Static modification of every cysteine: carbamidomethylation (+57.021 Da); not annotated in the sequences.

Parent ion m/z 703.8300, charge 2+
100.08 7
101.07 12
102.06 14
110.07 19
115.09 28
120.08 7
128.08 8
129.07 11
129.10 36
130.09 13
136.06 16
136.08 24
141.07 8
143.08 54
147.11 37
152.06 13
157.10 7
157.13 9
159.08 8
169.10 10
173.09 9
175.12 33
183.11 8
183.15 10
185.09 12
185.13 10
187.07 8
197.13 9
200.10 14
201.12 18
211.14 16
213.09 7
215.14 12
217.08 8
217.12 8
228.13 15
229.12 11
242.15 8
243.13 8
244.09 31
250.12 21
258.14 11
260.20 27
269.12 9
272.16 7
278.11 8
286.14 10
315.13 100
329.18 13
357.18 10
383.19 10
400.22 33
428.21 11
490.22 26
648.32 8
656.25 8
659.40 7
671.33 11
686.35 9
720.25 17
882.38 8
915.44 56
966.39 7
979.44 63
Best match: AAGDIPSM(ox)SADDLK
Assignment confidence: near certain, 98%
PTMs: oxidation on M8
Intensity explained: 53%
Bond coverage: 8 of 13
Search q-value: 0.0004
Measured neutral mass: 1405.645 Da
Cleavage: one end was not made by the enzyme
Stretches of unproven order: S7-M8, S9-D12
Annotation: a2 115.09, y1-H2O 129.10, y1-NH3 130.09, b2 143.08, y1 147.11, b3 200.10, int AGD 244.09, y2 260.20, int GDI 286.14, b4 315.13, int AGDI 357.18, int GDIP 383.19, a5 400.22, b5 428.21, y9++ 490.22, y6 648.32, y8 882.38, y9-CH4SO 915.44, y9 979.44

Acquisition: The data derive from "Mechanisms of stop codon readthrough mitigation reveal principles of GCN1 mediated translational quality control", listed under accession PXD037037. The study's record names Caenorhabditis elegans and Homo sapiens. The proteins had been digested by trypsin. Instrument: Q Exactive HF; fragmentation: HCD.